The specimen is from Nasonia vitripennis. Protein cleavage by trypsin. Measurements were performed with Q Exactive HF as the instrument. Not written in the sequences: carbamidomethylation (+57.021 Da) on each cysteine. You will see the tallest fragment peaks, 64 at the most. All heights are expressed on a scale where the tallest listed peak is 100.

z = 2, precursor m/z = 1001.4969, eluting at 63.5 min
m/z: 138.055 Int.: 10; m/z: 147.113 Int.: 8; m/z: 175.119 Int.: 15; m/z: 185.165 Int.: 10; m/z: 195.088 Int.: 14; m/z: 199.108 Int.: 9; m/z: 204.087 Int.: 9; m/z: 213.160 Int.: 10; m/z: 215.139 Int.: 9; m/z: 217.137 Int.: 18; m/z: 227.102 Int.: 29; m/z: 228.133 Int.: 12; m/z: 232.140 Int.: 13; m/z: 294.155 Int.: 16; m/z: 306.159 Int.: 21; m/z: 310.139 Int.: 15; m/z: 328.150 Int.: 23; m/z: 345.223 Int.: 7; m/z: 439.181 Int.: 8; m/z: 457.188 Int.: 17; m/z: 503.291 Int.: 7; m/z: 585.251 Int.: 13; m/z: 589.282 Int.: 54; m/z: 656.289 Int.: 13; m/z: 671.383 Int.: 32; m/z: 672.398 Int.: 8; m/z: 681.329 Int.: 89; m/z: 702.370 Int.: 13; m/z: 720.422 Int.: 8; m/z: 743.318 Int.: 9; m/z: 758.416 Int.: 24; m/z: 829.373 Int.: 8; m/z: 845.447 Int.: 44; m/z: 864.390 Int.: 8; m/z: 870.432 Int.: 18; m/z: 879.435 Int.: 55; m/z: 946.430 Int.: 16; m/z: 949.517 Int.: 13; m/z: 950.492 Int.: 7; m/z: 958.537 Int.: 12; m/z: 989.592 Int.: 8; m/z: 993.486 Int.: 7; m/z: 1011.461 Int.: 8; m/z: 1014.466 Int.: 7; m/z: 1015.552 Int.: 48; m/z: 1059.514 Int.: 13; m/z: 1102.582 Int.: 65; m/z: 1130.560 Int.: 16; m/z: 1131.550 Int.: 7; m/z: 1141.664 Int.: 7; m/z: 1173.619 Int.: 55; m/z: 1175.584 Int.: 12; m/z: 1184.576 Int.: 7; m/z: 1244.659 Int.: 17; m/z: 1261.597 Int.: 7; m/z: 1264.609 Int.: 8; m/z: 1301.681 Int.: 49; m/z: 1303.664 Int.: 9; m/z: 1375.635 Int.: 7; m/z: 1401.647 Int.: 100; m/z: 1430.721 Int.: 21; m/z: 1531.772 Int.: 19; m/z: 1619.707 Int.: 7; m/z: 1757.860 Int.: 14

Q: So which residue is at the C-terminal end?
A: Arginine, symbol R.

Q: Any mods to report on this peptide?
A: No, none.

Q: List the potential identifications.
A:
1) MLPETEGAASGLSSPASALGR | 0.99

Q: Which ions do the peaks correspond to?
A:
1102.582	y12
879.435	y19²⁺
1173.619	y13
1301.681	y15
1015.552	y11
845.447	y9
671.383	y7
227.102	PE internal
758.416	y8
328.150	PET internal
1430.721	y16
1531.772	y17
217.137	a2
870.432	y19-H2O²⁺
1244.659	y14
175.119	y1
310.139	PET-H2O internal
1757.860	y19
585.251	PETEGA internal
232.140	y2
958.537	y10
199.108	PE-CO internal
829.373	b8
345.223	y3
503.291	y5
Another precursor seems to contribute: LVTADENMAIEDIPSEEK [z=2] - y1 147.113, b2 213.160, y5 589.282, y6 702.370, y8 946.430, y9 1059.514, y10 1130.560, y11 1261.597, y12 1375.635, y14 1619.707